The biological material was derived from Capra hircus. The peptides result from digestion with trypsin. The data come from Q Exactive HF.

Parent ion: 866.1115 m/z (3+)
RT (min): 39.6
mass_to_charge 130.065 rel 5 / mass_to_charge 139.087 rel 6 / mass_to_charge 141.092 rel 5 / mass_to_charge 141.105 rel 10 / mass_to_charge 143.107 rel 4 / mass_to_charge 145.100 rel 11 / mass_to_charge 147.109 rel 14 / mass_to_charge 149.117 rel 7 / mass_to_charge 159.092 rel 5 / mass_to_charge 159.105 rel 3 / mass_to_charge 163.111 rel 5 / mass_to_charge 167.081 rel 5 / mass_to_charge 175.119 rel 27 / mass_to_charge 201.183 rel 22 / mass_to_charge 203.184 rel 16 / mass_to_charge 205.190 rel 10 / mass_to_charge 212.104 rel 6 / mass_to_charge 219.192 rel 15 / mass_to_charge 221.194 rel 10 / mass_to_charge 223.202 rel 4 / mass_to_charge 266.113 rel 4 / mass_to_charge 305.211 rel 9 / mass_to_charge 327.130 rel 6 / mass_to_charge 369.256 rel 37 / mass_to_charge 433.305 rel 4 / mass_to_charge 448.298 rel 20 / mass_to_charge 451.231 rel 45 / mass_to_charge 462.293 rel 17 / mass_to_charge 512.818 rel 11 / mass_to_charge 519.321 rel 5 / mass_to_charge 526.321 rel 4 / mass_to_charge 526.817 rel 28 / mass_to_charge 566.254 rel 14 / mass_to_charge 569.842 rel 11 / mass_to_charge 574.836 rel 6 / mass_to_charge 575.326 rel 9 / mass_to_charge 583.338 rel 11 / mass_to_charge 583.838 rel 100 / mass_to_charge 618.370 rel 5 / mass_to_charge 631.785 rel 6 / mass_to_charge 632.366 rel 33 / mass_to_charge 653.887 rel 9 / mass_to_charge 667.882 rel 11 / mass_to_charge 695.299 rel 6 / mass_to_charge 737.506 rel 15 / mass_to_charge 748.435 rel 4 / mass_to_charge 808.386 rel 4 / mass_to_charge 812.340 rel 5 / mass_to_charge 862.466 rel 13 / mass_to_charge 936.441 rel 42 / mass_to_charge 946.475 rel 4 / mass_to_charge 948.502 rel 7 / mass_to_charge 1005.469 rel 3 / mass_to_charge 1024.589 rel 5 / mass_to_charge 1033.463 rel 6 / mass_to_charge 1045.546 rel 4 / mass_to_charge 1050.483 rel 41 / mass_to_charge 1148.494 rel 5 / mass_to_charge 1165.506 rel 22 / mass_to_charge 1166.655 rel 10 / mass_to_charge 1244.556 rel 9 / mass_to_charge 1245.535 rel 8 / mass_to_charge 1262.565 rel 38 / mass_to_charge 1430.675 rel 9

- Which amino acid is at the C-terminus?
  The residue is arginine (R).

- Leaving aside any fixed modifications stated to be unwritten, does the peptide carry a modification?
  Yes. Mods: an iTRAQ 8-plex tag on the N-terminus, an iTRAQ 8-plex tag on K1 and deamidation on N8.

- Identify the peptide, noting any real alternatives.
  [+304.2054]-K[+304.2054]WENPAPN[+0.9840]NAGLEDFER
Probability: 90%
Could also be: [+304.2054]-K[+304.2054]WENPAPNN[+0.9840]AGLEDFER - 5%
The fragments leave the site open.

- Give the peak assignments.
  y1 175.119 | y3 451.231 | y4 566.254 | y5 695.299 | y6 808.386 | y8 936.441 | y9 1050.483 | y10 1165.506 | y11 1262.565 | y11^2 631.785 | y13 1430.675 | b1 737.506 | b1^2 369.256 | b2^2 462.293 | b3^2 526.817 | b4 1166.655 | b4^2 583.838 | b5^2 632.366 | b6^2 667.882 | y9-NH3 1033.463 | y10-NH3 1148.494 | y11-H2O 1244.556 | y11-NH3 1245.535 | b4-H2O^2 574.836 | b4-NH3^2 575.326 | int(NP) 212.104 | int(PN[+0.9840]N) 327.130 | imm W 159.092 | intact tag 305.211